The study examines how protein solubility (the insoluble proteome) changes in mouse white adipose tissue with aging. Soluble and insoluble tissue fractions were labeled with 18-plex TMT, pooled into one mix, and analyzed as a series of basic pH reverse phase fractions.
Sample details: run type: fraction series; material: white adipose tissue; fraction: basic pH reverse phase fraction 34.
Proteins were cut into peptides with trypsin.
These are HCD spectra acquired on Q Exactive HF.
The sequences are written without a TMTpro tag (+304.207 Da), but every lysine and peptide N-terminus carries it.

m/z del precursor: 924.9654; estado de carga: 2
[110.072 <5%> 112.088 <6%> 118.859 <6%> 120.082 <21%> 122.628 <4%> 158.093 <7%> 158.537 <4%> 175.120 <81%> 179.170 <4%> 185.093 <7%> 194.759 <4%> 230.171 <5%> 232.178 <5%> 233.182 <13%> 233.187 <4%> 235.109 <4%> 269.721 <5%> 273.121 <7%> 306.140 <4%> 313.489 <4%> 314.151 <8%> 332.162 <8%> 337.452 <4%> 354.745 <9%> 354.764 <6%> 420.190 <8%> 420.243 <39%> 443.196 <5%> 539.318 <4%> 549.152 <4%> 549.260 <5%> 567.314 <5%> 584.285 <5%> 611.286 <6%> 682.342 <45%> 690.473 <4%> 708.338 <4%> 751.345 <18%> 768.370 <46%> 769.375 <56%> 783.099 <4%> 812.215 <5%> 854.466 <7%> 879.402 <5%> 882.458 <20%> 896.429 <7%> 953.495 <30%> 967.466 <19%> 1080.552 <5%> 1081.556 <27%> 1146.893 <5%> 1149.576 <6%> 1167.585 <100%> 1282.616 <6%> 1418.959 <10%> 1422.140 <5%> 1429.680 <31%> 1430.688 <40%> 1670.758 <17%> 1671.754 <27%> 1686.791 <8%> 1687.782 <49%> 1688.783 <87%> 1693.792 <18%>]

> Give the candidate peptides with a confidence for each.
DFDSLAQPSFFDR
Match probability: 99%

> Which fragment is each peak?
1167.585 (y10); 175.120 (y1); 769.375 (b4); 768.370 (y6); 682.342 (b3); 1430.688 (y12 13C); 420.243 (b1); 1429.680 (y12); 953.495 (b6); 1081.556 (b7); 120.082 (immonium F); 882.458 (b5); 967.466 (y8); 751.345 (y6-17); 332.162 (internal PSF); 420.190 (y3-17); 314.151 (internal PSF-18); 896.429 (y7); 273.121 (y2-17); 854.466 (a5); 185.093 (internal PS); 158.093 (y1-17); 1282.616 (y11); 112.088 (immonium R-17); 1149.576 (y10-18); 567.314 (b2); 584.285 (y4); 879.402 (y7-17); 1080.552 (y9); 235.109 (internal SF); 539.318 (a2)

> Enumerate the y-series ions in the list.
y1, y4, y6, y7, y8, y9, y10, y11 and y12.

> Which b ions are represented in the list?
b1, b2, b3, b4, b5, b6 and b7.